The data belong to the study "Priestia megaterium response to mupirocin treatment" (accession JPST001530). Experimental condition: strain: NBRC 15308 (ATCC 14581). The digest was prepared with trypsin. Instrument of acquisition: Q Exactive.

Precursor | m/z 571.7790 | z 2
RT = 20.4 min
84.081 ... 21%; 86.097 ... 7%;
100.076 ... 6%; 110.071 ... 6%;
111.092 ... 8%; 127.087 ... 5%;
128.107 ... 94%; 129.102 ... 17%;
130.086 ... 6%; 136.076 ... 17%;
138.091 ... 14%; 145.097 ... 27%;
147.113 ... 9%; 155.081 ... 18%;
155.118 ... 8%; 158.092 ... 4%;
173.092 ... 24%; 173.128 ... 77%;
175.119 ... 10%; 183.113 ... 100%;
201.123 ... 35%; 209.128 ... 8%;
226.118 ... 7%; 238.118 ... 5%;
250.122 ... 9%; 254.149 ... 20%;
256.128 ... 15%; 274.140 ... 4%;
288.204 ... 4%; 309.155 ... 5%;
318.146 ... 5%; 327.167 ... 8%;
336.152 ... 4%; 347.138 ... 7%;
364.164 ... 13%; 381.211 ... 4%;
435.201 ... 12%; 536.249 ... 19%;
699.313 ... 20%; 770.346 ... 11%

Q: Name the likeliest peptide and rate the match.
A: VTATAYTANCK (prob. 0.99)

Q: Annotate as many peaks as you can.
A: 84.081 imm K-NH3 | 129.102 y1-H2O+ | 130.086 y1-NH3+ | 136.076 imm Y | 145.097 int(TA-CO) | 147.113 y1+ | 155.081 int(TA-H2O) | 173.092 int(TA) | 173.128 a2+ | 183.113 b2-H2O+ | 201.123 b2+ | 250.122 y2+ | 254.149 b3-H2O+ | 256.128 int(TAT-H2O) | 274.140 int(TAT) | 347.138 y3-NH3+ | 364.164 y3+ | 435.201 y4+ | 536.249 y5+ | 699.313 y6+ | 770.346 y7+

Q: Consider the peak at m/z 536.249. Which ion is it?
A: Peak at m/z 536.249, assigned y5+: the last 5 residues (TANCK), charge 1+.

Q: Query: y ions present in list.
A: y1, y2, y3, y4, y5, y6 and y7.

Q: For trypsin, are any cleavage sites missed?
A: Missed cleavages: none.

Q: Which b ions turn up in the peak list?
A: b2.